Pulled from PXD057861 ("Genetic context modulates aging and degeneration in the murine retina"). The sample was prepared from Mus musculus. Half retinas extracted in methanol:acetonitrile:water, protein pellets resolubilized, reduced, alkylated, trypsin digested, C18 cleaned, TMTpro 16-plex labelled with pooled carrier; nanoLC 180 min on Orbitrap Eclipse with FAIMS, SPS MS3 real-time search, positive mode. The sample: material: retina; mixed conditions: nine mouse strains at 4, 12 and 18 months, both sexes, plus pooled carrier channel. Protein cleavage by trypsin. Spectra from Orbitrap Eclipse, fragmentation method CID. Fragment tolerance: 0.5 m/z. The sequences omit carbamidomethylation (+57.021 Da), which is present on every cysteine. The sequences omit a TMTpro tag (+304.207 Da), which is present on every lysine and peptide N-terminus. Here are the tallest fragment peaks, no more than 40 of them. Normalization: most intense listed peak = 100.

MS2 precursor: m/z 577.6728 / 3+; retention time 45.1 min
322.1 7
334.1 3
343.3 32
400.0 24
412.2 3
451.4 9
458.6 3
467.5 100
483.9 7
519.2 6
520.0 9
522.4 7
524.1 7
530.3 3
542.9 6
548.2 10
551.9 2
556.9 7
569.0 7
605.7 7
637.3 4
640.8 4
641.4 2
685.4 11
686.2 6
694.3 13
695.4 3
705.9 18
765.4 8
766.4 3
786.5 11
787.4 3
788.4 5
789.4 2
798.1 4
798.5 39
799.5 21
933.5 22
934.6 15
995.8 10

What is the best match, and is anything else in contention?
AATHIPAAGDAK
P(correct): 99%
Next best: none in contention

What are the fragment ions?
343.3 b4^2+, 400.0 b5^2+, 451.4 y1, 467.5 y7^2+, 483.9 b7^2+, 519.2 b8^2+, 522.4 y2, 530.3 b3-H2O, 548.2 b3, 637.3 y3, 640.8 b11^2+, 685.4 b4, 686.2 b4 isotope, 694.3 y4, 695.4 y4 isotope, 765.4 y5, 766.4 y5 isotope, 798.5 b5, 799.5 b5 isotope, 933.5 y7, 934.6 y7 isotope

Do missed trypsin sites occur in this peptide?
Zero.

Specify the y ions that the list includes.
y1, y2, y3, y4, y5 and y7.

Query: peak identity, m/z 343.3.
Peak m/z 343.3 -> b4^2+: the first 4 residues (AATH), charge 2+.